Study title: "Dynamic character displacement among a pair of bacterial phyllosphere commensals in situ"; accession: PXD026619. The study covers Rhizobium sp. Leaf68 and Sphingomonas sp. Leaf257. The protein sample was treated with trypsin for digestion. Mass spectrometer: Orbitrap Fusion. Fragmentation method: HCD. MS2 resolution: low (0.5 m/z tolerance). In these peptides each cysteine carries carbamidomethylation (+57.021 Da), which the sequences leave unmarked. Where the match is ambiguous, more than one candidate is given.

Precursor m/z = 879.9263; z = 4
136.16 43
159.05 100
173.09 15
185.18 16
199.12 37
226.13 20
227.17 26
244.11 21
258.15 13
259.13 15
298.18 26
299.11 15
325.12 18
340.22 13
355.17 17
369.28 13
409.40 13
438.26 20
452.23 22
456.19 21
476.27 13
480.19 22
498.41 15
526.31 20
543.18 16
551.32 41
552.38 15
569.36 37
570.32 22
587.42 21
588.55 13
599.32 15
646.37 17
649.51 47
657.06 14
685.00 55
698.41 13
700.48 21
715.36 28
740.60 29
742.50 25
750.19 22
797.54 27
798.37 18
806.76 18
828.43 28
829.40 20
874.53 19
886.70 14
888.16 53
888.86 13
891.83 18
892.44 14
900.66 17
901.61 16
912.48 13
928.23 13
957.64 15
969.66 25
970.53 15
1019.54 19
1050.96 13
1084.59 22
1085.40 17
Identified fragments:
599.32	y5
700.48	y6 +T
828.43	y8 +GA
649.51	y12^2+
685.00	y13^2+ +A
742.50	y14^2+ +D
888.16	y16^2+ +YQ
969.66	y17^2+ +Y
227.17	b2 +LI
298.18	b3 +A
569.36	b6 +ATV
480.19	y4-18
551.32	b6-18
199.12	a2
185.18	y3^2+ or b4^2+
369.28	b4 or y3
136.16	Y immonium
552.38	b6-18 isotope
Assignment: LIAATVPLSLDGAEEVYYQDAPEQDGATTEGRH - confident
Formula: C152H234N40O56
Calculated mass: 3515.6692 Da
Error: +1.9 ppm
Matched intensity: 38%
Protein: Ribosome maturation factor RimP (rimP, A0A7Y7URC1)
Measured neutral mass: 3515.676 Da
Order not shown by the fragments: A4-V6, P7-V16, Y18-Q19, P22-D25, G26-A27, T29-H33